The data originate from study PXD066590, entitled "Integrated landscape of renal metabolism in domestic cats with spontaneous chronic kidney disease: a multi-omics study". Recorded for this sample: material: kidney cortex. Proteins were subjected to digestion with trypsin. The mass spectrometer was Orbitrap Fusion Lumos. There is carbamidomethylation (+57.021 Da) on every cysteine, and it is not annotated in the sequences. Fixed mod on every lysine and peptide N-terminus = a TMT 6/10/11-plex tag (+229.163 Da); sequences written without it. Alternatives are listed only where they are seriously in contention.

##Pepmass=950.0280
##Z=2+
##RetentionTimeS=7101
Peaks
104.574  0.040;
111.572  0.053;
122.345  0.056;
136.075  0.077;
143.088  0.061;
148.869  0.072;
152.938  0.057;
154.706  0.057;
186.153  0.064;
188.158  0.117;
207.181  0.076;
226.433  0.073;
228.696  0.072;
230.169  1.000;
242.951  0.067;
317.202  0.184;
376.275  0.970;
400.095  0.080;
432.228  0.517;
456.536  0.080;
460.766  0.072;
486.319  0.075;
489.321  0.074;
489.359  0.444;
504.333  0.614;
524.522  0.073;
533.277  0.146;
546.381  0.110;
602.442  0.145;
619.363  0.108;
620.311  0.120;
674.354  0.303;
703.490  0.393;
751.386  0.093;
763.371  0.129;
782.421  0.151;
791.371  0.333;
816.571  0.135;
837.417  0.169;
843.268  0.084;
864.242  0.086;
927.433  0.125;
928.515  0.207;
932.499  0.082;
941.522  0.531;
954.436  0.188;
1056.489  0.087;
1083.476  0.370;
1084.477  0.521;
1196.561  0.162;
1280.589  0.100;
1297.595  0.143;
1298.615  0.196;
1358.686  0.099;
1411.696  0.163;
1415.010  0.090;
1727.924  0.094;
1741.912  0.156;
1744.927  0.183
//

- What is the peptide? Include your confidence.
  SDTSGNYEITLLK
Confidence in the match: near certain

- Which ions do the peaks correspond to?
  230.169 tag ion | 376.275 y1 | 432.228 b2 | 489.359 y2 | 703.490 y4 | 1083.476 b8 | 791.371 b6 | 954.436 b7 | 317.202 b1 | 1196.561 b9 | 533.277 b3 | 602.442 y3 | 816.571 y5 | 620.311 b4 | 1280.589 b10-NH3 | 136.075 Y immonium

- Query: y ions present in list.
  y1, y2, y3, y4 and y5.

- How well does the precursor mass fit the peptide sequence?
  We calculate m/z 950.0274, so the error is +0.6 ppm.

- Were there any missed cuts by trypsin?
  No missed sites.

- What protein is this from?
  Annexin (ANXA3, A0ABI7Z9A7), residues 451 to 463.